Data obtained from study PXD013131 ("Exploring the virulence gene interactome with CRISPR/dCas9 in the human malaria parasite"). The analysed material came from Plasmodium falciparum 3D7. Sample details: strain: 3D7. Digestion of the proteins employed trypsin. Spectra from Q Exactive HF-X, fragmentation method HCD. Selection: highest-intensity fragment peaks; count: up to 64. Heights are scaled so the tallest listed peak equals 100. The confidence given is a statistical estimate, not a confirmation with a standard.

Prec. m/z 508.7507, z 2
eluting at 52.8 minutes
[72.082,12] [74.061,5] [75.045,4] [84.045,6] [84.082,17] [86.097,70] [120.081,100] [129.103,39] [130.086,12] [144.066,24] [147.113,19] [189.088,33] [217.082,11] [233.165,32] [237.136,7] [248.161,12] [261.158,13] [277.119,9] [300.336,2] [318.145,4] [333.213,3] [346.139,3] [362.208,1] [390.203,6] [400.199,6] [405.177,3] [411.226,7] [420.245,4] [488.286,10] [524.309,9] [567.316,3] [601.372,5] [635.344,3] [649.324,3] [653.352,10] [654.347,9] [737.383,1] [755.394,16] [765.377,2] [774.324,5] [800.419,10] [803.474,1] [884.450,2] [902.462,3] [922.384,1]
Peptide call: DTFELYTK
ID confidence: 99%
Modified residues: none
Elemental formula: C47H69N9O16
Monoisotopic mass: 1015.4862 Da
Error: +0.6 ppm
Intensity explained: 69%
Bond coverage: 6 of 7
Protein's organism: Plasmodium falciparum
Neutral mass: 1015.487 Da
Residues whose order the peaks leave open: D1-T2
Assignments:
[72.082,12](none) [74.061,5](imm T) [75.045,4](none) [84.045,6](imm E-H2O) [84.082,17](imm K-NH3) [86.097,70](imm L/I) [120.081,100](imm F) [129.103,39](y1-H2O) [130.086,12](y1-NH3) [144.066,24](none) [147.113,19](y1) [189.088,33](a2) [217.082,11](b2) [233.165,32](none) [237.136,7](none) [248.161,12](y2) [261.158,13](none) [277.119,9](FE internal) [300.336,2](none) [318.145,4](none) [333.213,3](none) [346.139,3](b3-H2O) [362.208,1](none) [390.203,6](FEL internal) [400.199,6](none) [405.177,3](none) [411.226,7](y3) [420.245,4](none) [488.286,10](none) [524.309,9](y4) [567.316,3](none) [601.372,5](none) [635.344,3](y5-H2O) [649.324,3](none) [653.352,10](y5) [654.347,9](none) [737.383,1](none) [755.394,16](none) [765.377,2](none) [774.324,5](none) [800.419,10](y6) [803.474,1](none) [884.450,2](y7-NH3) [902.462,3](none) [922.384,1](none)